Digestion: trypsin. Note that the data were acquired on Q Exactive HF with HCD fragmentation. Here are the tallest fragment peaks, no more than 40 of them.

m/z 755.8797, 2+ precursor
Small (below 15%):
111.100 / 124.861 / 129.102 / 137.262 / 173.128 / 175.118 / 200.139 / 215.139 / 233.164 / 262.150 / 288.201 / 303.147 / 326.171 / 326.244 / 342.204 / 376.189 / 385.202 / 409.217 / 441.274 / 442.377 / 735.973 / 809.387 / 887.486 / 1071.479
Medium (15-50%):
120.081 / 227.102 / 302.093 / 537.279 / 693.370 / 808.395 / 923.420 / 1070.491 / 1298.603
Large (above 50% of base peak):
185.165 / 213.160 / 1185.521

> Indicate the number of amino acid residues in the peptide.
Peptide length = 14 residues.

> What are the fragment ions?
175.12 [y(1)], 262.15 [y(2)], 409.22 [y(3)], 537.28 [y(5)], 693.37 [y(7)], 808.40 [y(8)], 923.42 [y(9)], 1070.49 [y(10)], 1185.52 [y(11)], 1298.60 [y(12)], 213.16 [b(2)], 326.24 [b(3)], 441.27 [b(4)], 185.17 [a(2)], 342.20 [int(LLD)], 376.19 [int(LDF)], 120.08 [immonium F]

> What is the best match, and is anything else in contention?
VLLDFDDGVGAFSR, probability 99%